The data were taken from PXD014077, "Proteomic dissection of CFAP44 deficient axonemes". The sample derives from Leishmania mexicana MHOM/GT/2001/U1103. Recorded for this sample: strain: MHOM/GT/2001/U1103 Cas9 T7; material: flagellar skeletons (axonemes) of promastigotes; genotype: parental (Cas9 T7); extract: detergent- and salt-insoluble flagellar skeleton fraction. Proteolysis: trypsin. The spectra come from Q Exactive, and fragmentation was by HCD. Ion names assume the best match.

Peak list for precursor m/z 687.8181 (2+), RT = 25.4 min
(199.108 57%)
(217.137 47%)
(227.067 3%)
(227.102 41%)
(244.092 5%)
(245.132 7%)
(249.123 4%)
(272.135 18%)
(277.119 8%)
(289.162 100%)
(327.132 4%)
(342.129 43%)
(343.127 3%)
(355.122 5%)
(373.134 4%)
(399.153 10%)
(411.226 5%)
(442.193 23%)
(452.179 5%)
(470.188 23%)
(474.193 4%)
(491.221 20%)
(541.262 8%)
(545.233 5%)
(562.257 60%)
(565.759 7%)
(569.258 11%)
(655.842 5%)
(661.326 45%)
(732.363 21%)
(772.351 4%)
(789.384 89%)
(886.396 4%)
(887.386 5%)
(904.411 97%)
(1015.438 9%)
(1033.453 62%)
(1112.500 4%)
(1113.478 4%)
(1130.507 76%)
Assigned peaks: 289.162 y2 +NR, 491.221 y4 +SD, 562.257 y5 +A, 661.326 y6 +V, 732.363 y7 +A, 789.384 y8 +G, 904.411 y9 +D, 1033.453 y10 +E, 1130.507 y11 +P, 565.759 y11++, 245.132 b2 +IM, 272.135 y2-NH3, 474.193 y4-NH3, 545.233 y5-NH3, 772.351 y8-NH3, 886.396 y9-H2O, 887.386 y9-NH3, 1015.438 y10-H2O, 1112.500 y11-H2O, 1113.478 y11-NH3, 217.137 a2, 199.108 int(PE-CO), 227.102 int(PE), 244.092 int(DGA), 342.129 int(PED), 373.134 int(EDGA), 399.153 int(PEDG), 470.188 int(PEDGA), 569.258 int(PEDGAV)
Putative IDs: {"IMPEDGAVASDNR": "99%"}
Calculated monoisotopic mass: 1373.6245 Da | Precursor mass error: -2.1 ppm | Matched intensity: 92% | Backbone bonds with an ion: 9 of 12 | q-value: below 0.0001